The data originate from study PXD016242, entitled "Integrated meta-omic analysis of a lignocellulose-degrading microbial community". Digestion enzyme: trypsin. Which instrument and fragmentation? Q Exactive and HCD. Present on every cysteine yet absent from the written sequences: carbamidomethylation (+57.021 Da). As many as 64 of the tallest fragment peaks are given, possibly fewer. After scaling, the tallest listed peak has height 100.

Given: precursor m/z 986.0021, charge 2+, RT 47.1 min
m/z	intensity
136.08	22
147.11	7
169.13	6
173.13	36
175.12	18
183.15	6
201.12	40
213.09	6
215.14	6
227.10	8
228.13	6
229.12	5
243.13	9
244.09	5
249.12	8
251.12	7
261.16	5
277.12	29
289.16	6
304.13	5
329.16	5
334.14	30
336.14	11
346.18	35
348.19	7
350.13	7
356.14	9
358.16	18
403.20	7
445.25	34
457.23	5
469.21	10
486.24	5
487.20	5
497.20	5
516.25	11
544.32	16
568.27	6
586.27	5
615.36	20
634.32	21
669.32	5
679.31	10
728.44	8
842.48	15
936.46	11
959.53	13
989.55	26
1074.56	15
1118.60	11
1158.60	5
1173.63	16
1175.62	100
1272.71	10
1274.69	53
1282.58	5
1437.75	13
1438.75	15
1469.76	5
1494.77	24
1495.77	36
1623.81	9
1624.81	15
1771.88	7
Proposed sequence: TVFEGYVGEFNLAVVGGGR
ID confidence: confident, 99%
Also possible: nothing close
PTMs: none | Elemental formula: C90H135N23O27 | Intensity explained: 72% | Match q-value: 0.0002 | Source protein: Histidine--tRNA ligase (hisS, B5Y8L3) | Residues: 260-278 | Neutral mass: 1969.990 Da | Order not fixed by the main ion series: T1-V2
Annotation: y1 +R (175.12); y3 +GG (289.16); y4 +G (346.18); y5 +V (445.25); y6 +V (544.32); y7 +A (615.36); y8 +L (728.44); y9 +N (842.48); y10 +F (989.55); y11 +E (1118.60); y12 +G (1175.62); y13 +V (1274.69); y14 +Y (1437.75); y15 +G (1494.77); y16 +E (1623.81); b2 +TV (201.12); b3 +F (348.19); y4-17 (329.16); y12-17 (1158.60); b5-18 (516.25); b6-18 (679.31); a2 (173.13); internal NL (228.13); internal FE-28 (249.12); internal FE (277.12); internal FEG (334.14); internal EGY (350.13); internal FEGY (497.20); immonium Y (136.08); y14 M+1 (1438.75); y15 M+1 (1495.77); y16 M+1 (1624.81)